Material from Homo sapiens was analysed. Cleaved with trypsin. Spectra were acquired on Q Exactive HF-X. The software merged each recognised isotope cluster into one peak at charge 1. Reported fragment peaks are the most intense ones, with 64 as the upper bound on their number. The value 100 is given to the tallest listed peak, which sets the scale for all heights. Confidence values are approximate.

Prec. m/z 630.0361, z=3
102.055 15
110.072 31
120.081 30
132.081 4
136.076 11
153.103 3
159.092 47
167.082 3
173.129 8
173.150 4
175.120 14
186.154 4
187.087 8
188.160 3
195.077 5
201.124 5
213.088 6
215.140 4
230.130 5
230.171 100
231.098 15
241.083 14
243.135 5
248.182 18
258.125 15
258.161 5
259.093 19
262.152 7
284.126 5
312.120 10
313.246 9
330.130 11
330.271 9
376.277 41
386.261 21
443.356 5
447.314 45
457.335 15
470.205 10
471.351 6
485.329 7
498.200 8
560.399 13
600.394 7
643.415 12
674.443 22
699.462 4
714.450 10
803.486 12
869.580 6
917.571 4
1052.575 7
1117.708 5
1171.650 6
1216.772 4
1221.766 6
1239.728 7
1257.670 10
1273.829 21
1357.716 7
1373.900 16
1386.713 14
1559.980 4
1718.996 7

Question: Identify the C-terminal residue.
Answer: Residue: lysine (K).

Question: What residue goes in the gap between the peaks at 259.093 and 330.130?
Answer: The spacing of 71.037 matches alanine (A), whose residue mass is 71.037.

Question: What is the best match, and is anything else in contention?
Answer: EEAWVK(+229.16)IENLAK(+229.16) - very high

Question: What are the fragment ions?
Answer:
a1	102.06
imm. W	159.09
whole tag	230.17
a2	231.10
b2-H2O	241.08
b2	259.09
b3-H2O	312.12
b3	330.13
y1	376.28
y2	447.31
b4-H2O	498.20
y3	560.40
internal K(+229.16)IE	600.39
internal WVK(+229.16)	643.42
y4	674.44
internal VK(+229.16)IE	699.46
internal AWVK(+229.16)	714.45
y5	803.49
y7	1273.83

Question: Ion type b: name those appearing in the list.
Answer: b2 and b3.